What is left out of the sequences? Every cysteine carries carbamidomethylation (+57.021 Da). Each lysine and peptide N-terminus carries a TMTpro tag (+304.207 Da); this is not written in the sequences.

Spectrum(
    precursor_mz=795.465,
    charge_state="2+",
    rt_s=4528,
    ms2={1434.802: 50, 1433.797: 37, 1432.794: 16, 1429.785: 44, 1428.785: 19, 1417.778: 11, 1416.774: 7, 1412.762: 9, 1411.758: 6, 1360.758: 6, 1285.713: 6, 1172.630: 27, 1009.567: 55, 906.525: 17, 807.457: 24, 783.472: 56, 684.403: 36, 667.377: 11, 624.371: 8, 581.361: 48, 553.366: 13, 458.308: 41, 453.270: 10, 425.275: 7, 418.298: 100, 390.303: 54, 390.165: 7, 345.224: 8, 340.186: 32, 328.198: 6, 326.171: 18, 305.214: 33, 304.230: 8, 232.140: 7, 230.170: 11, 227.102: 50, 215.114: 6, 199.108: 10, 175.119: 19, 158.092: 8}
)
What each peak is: 418.30: b1 | 783.47: y7 | 1009.57: y9 | 390.30: a1 | 227.10: internal PE | 581.36: b2 | 458.31: y4 | 684.40: y6 | 305.21: tag ion | 340.19: internal PEI | 1172.63: y10 | 807.46: b4 | 175.12: y1 | 326.17: internal PEV | 906.53: b5 | 553.37: a2 | 667.38: y6-NH3 | 199.11: internal PE-CO | 453.27: internal PEIL | 345.22: y3 | 158.09: y1-NH3 | 390.17: internal YPE | 232.14: y2 | 328.20: y3-NH3 | 215.11: y2-NH3
Leading candidate: LYPEVPEILGR 99%
Modified residues: only the fixed ones; Chemical formula: C68[13C]7H121N15[15N]2O20; Bonds covered: 8 of 10; Protein: Magnesium-dependent phosphatase 1 (Mdp1, D4A4U3); Protein positions: 47-57; Protein's organism: Rattus norvegicus; Measured neutral mass: 1588.915 Da; Residues the ladder does not order: P3-E4, P6-E7

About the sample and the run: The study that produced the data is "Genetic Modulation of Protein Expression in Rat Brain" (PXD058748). The origin of the sample is Rattus norvegicus. Sample details: material: whole brain. The protease used was trypsin. The instrument in this experiment was Orbitrap Fusion; ions were fragmented by HCD.